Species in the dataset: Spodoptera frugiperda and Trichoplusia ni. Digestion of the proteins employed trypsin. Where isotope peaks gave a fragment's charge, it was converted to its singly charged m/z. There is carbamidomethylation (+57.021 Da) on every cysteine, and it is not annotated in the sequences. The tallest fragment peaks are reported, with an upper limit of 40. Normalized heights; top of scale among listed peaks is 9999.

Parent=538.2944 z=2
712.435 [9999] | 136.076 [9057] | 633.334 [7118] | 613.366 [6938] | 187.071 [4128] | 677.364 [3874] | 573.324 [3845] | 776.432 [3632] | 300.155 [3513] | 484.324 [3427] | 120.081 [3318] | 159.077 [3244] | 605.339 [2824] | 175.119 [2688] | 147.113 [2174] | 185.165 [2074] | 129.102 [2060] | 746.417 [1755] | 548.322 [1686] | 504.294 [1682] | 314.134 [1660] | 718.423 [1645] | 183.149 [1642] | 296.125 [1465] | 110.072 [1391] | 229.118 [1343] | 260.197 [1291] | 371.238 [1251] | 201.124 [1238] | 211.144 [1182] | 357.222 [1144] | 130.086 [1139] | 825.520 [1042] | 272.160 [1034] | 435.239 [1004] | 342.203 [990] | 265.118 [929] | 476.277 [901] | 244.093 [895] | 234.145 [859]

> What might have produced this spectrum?
DAIVELIM(ox)R
Assignment confidence: 99%
Competing matches: none

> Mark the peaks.
159.077 (a2); 175.119 (y1); 187.071 (b2); 272.160 (a3); 300.155 (b3); 342.203 (int(IVE)); 371.238 (y3-64); 435.239 (y3); 484.324 (y4-64); 548.322 (y4); 613.366 (y5-64); 677.364 (y5); 712.435 (y6-64); 776.432 (y6); 825.520 (y7-64)